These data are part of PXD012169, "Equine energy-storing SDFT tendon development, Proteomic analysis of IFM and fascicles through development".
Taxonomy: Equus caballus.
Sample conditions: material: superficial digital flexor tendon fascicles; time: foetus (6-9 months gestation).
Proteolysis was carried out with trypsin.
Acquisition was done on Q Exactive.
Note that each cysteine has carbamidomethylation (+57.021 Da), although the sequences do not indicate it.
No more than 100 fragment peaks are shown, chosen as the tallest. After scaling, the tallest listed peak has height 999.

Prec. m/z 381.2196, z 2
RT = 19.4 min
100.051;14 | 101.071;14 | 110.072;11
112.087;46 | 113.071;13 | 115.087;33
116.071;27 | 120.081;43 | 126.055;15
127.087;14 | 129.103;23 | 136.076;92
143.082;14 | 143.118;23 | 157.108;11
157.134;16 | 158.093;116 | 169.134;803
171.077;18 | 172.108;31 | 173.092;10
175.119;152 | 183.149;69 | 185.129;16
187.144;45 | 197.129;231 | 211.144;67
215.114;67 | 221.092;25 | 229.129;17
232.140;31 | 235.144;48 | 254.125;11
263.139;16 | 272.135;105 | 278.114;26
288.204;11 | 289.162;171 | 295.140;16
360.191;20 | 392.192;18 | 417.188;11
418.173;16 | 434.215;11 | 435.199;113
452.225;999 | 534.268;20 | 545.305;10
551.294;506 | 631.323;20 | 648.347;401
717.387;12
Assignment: IPVYGGR, 99%
Modified residues: none
Elemental formula: C35H56N10O9
Monoisotopic mass: 760.4232 Da
Backbone bonds with an ion: 6 of 6
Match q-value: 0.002
From protein: Collagen alpha-1(XIV) chain (COL14A1, A0A9L0RD15)
Residues: 659-665
Species: Equus caballus
Observed mass: 760.425 Da
Termini: one end was not made by the enzyme
Matched peaks:
452.225 y4
169.134 int. PV-28
551.294 y5
648.347 y6
197.129 int. PV
289.162 y3
175.119 y1
158.093 y1-17
435.199 y4-17
272.135 y3-17
136.076 Y immonium
183.149 a2
215.114 y2-17
211.144 b2
235.144 int. VY-28
112.087 R-17 immonium
232.140 y2
278.114 int. YGG
221.092 int. YG
631.323 y6-17
534.268 y5-17
360.191 int. PVY
263.139 int. VY
157.108 y1-18
434.215 y4-18